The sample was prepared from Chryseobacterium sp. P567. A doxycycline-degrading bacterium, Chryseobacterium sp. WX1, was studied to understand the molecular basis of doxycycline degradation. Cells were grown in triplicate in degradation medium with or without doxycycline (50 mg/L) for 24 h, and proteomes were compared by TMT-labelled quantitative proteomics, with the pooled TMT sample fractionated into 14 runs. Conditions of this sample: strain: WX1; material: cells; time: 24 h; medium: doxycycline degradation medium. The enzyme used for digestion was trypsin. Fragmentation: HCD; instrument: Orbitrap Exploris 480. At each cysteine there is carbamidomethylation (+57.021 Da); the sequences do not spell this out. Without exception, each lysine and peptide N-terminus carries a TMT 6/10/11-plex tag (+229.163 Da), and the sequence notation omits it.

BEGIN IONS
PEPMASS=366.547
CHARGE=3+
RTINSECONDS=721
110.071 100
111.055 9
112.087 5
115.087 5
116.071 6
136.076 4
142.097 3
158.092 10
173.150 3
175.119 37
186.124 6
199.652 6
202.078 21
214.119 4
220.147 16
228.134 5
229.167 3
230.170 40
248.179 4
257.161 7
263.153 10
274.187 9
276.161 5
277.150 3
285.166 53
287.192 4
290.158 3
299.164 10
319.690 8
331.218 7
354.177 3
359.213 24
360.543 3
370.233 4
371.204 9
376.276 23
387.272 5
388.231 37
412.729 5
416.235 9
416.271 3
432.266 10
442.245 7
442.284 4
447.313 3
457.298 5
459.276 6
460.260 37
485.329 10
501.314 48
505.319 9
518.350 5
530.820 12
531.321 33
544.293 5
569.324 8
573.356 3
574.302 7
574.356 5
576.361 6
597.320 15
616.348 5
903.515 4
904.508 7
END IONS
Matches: {"AASDHLVR": "strong"}
Calculated monoisotopic mass: 1096.6192 Da; Matched intensity: 30%; Backbone bonds with an ion: 5 of 7; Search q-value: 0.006; Observed mass: 1096.619 Da
Fragment matches: 110.071 imm H, 112.087 imm R-17, 158.092 y1-17, 175.119 y1, 230.170 whole tag, 257.161 y2-17, 274.187 y2, 360.543 precursor-18^3+, 387.272 y3, 412.729 b6^2+, 459.276 b3, 574.302 b4